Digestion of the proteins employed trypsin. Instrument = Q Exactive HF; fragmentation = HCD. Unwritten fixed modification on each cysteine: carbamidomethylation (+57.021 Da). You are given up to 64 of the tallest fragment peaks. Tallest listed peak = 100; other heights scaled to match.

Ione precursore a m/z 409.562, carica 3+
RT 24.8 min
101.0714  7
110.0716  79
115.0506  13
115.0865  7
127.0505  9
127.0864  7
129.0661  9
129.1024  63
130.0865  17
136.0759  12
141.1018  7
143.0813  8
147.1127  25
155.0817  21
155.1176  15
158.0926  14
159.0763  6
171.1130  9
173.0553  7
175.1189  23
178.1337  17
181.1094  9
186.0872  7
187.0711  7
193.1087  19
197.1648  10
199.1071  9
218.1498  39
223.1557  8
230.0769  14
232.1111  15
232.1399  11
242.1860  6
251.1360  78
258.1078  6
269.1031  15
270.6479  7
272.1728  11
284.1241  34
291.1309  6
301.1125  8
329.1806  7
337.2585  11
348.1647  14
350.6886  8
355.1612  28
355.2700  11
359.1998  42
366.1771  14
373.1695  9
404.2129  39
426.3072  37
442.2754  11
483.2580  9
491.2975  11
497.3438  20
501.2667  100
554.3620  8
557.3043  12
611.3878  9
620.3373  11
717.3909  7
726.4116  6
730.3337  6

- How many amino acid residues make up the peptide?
  13 residues long.

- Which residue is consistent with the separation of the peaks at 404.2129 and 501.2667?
  They sit 97.0538 apart, and that matches proline (P) (residue mass 97.0528).

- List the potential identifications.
  KILAAGGDPGEAK, firm, 99%

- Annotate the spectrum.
  - y1-H2O+, 129.1024
- y1-NH3+, 130.0865
- y1+, 147.1127
- int. AGG, 186.0872
- y2+, 218.1498
- int. GGD, 230.0769
- b2+, 242.1860
- y5++, 251.1360
- int. GEA, 258.1078
- int. PGE, 284.1241
- int. AGGD, 301.1125
- y3-H2O+, 329.1806
- b3-H2O+, 337.2585
- int. PGEA, 355.1612
- b3+, 355.2700
- y4+, 404.2129
- b4+, 426.3072
- y5-H2O+, 483.2580
- b5+, 497.3438
- y5+, 501.2667
- b6+, 554.3620
- b7+, 611.3878
- b8+, 726.4116
- y8+, 730.3337